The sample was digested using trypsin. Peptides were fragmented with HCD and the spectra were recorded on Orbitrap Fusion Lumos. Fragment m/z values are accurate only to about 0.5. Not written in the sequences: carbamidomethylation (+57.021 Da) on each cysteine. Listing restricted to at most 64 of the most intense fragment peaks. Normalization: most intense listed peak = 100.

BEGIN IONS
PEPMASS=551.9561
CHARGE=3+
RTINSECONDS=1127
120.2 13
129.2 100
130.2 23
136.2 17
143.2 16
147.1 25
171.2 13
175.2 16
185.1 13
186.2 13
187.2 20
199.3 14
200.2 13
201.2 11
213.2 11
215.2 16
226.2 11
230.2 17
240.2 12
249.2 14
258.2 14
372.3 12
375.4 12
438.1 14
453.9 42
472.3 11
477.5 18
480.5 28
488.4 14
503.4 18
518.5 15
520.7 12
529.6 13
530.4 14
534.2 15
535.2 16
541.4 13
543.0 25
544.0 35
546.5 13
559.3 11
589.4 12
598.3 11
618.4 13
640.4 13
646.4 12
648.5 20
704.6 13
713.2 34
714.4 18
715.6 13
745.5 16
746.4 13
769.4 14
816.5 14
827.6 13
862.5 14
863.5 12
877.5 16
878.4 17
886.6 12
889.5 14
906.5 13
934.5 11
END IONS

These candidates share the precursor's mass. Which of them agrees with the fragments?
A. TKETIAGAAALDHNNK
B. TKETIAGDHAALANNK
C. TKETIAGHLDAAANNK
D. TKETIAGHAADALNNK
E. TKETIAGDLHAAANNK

Candidate D. Matched b and y ions by option: 9 for A, 11 for B, 11 for C, 13 for D and 11 for E.

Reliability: confident, 99%
Fragment annotation: [(129.2, "y1-18"), (147.1, "y1"), (213.2, "b2-17"), (230.2, "b2"), (375.4, "y3"), (477.5, "y9^2"), (488.4, "y4"), (541.4, "y11^2 or y5-18"), (559.3, "y5"), (640.4, "b13^2"), (648.5, "y13^2"), (713.2, "y14^2"), (745.5, "y7"), (816.5, "y8")]